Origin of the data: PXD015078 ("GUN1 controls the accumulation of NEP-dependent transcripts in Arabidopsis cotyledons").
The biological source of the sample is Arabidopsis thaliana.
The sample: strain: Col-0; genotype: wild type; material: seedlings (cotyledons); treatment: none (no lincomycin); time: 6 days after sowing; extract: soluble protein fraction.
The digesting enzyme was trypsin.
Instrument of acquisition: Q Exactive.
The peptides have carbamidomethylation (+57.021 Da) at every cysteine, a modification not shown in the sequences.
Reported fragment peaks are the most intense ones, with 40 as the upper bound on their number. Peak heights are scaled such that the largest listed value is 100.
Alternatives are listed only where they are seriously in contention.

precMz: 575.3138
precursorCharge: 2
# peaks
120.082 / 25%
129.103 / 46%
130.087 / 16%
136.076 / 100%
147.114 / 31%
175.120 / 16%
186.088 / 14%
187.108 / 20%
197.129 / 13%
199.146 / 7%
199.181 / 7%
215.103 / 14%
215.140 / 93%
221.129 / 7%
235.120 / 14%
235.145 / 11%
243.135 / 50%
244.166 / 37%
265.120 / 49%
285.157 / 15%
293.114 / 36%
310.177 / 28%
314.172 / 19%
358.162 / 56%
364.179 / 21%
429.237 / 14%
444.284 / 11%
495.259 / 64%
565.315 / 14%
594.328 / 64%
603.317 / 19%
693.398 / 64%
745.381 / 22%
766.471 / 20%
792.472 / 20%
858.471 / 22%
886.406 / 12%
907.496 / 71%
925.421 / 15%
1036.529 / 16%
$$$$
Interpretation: LEDVVVGQYK
Est. probability: 99%
Modifications: none
Molecular formula: C52H84N12O17
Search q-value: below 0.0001
Measured neutral mass: 1148.613 Da
Order not fixed by the main ion series: G7-Q8
Peak assignments:
  147.114 y1
  310.177 y2
  495.259 y4
  594.328 y5
  693.398 y6
  792.472 y7
  907.496 y8
  1036.529 y9
  243.135 b2
  358.162 b3
  129.103 y1-H2O
  130.087 y1-NH3
  215.140 a2
  186.088 internal GQ
  187.108 internal DV-CO
  199.146 internal VV
  215.103 internal DV
  285.157 internal VGQ
  314.172 internal DVV
  136.076 imm Y